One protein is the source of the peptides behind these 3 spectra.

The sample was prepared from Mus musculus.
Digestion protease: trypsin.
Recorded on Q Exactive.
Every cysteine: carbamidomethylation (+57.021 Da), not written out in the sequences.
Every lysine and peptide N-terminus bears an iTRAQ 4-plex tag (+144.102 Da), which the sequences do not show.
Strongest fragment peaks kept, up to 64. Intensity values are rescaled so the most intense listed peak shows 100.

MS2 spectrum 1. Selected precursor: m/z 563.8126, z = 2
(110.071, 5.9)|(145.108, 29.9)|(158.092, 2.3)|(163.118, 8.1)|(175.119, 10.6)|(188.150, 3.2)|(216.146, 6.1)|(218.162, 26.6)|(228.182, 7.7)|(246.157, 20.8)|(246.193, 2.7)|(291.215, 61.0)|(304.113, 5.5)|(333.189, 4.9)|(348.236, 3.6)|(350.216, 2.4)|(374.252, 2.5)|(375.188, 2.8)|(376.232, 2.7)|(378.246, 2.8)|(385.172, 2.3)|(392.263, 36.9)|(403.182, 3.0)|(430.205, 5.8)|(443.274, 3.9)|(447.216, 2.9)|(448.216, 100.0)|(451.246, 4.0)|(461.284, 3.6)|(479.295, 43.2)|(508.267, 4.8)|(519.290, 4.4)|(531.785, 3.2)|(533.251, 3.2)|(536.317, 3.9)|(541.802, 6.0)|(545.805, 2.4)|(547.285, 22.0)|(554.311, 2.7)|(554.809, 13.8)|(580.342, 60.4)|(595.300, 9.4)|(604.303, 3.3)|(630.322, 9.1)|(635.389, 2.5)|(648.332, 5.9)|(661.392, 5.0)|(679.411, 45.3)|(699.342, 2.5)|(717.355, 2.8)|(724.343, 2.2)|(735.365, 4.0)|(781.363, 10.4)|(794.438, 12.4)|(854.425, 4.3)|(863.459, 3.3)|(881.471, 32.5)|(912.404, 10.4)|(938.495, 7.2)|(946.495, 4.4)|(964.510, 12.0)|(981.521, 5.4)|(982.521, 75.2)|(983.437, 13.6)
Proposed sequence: TSDVTSTK (prob. 0.99)
Assigned peaks:
145.108,whole tag
218.162,a1
246.157,b1
291.215,y1
333.189,b2
374.252,y2-H2O
392.263,y2
403.182,internal SDVT
430.205,b3-H2O
448.216,b3
461.284,y3-H2O
479.295,y3
519.290,a4
547.285,b4
554.809,prec-H2O²⁺
580.342,y4
630.322,b5-H2O
648.332,b5
679.411,y5
717.355,b6-H2O
735.365,b6
794.438,y6
863.459,y7-H2O
881.471,y7

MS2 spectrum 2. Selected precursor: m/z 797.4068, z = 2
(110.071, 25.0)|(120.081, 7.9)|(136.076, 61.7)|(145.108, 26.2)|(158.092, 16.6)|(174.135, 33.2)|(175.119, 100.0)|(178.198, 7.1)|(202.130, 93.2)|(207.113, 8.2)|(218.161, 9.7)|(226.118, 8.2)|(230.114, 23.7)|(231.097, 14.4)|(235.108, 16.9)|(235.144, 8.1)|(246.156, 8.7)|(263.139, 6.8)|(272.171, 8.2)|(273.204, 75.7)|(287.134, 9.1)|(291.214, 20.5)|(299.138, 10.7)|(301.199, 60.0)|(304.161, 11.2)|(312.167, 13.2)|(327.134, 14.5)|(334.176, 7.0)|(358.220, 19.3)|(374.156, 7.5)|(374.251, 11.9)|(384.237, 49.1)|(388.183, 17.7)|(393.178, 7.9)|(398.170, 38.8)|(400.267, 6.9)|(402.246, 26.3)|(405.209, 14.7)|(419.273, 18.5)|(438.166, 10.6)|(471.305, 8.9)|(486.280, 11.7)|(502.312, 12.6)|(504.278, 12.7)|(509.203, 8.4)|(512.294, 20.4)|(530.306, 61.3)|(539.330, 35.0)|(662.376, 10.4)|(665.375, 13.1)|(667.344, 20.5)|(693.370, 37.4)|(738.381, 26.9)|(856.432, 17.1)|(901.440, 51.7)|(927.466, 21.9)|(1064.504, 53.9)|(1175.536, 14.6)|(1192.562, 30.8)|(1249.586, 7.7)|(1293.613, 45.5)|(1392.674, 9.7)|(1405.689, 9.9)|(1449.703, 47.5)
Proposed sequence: GVTQYYAYVTER (prob. 0.99)
Assigned peaks:
136.076,imm Y
145.108,whole tag
158.092,y1-NH3
174.135,a1
175.119,y1
202.130,b1
207.113,internal YA-CO
230.114,internal TQ
231.097,internal TE
235.108,internal YA
235.144,internal YV-CO
263.139,internal YV
273.204,a2
287.134,y2-NH3
299.138,internal YY-CO
301.199,b2
304.161,y2
327.134,internal YY
334.176,internal AYV
374.251,a3
384.237,b3-H2O
388.183,y3-NH3
393.178,internal TQY
398.170,internal YYA
402.246,b3
405.209,y3
502.312,a4
504.278,y4
512.294,b4-H2O
530.306,b4
665.375,a5
667.344,y5
693.370,b5
738.381,y6
856.432,b6
901.440,y7
927.466,b7
1064.504,y8
1175.536,y9-NH3
1192.562,y9
1293.613,y10
1392.674,y11

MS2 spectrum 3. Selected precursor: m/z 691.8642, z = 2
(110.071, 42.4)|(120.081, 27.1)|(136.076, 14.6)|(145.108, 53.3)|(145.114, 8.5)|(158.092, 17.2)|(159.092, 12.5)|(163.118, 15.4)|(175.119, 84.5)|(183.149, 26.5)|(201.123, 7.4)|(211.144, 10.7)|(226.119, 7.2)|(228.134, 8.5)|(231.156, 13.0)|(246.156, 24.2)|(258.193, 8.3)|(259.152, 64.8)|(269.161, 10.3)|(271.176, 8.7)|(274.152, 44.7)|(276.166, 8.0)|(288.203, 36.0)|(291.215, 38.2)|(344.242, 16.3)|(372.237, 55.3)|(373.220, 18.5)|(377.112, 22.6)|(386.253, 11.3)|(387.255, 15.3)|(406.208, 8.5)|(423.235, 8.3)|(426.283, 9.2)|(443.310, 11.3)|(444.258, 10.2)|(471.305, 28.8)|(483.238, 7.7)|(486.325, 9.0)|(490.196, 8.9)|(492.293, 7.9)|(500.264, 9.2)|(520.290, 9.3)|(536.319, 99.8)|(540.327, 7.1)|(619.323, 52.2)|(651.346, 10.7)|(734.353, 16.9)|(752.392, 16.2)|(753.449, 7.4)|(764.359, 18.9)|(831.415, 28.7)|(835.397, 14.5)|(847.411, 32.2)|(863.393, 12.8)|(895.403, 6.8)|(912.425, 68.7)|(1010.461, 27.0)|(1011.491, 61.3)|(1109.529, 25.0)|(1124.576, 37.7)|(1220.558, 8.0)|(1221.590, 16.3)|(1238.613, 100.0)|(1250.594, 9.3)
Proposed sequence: NLVCTDLFTR (prob. 0.99)
Assigned peaks:
120.081,imm F
145.108,whole tag
158.092,y1-NH3
175.119,y1
231.156,a1
259.152,b1
276.166,y2
344.242,a2
372.237,b2
377.112,internal CTD
406.208,y3-NH3
423.235,y3
443.310,a3
471.305,b3
490.196,internal CTDL
536.319,y4
651.346,y5
752.392,y6
847.411,b6
895.403,y7-NH3
912.425,y7
1011.491,y8
1124.576,y9

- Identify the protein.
  Probable ATP-dependent RNA helicase DDX6 (Ddx6, P54823).

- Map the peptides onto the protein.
  TSDVTSTK (87-94), GVTQYYAYVTER (308-319), NLVCTDLFTR (387-396).

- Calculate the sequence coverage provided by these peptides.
  Coverage: 30 of 483 residues, 6%.